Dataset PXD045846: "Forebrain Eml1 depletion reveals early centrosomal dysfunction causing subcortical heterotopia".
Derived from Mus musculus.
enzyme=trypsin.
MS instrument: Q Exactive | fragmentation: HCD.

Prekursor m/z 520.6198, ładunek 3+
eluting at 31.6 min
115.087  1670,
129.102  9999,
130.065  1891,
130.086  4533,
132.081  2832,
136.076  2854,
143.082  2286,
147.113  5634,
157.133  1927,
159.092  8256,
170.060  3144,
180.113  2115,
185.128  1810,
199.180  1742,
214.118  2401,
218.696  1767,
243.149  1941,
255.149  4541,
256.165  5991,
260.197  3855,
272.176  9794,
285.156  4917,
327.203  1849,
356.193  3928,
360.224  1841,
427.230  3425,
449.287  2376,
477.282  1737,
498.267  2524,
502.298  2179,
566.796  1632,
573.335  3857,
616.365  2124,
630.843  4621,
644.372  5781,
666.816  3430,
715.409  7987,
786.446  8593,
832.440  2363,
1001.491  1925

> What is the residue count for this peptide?
Number of residues: 13.

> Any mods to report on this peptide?
None.

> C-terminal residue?
Residue: lysine (K).

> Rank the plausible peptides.
WIKGDKSELNEIK, very high

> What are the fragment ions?
| m/z | ion |
|---|---|
| 129.10 | y1-H2O |
| 130.09 | y1-NH3 |
| 147.11 | y1 |
| 159.09 | imm. W |
| 243.15 | b4^2+ |
| 260.20 | y2 |
| 272.18 | a2 |
| 356.19 | b6-NH3^2+ |
| 566.80 | y10^2+ |
| 616.37 | y5 |
| 630.84 | y11^2+ |
| 832.44 | y7 |
Apparently also in the isolation window: AAIAAAAAAAAAK, charge 2, m/z 521.31; its peaks: b2 143.08, b3 256.17, b4 327.20, y4 360.22, y6 502.30, y7 573.34, y8 644.37, y9 715.41, y10 786.45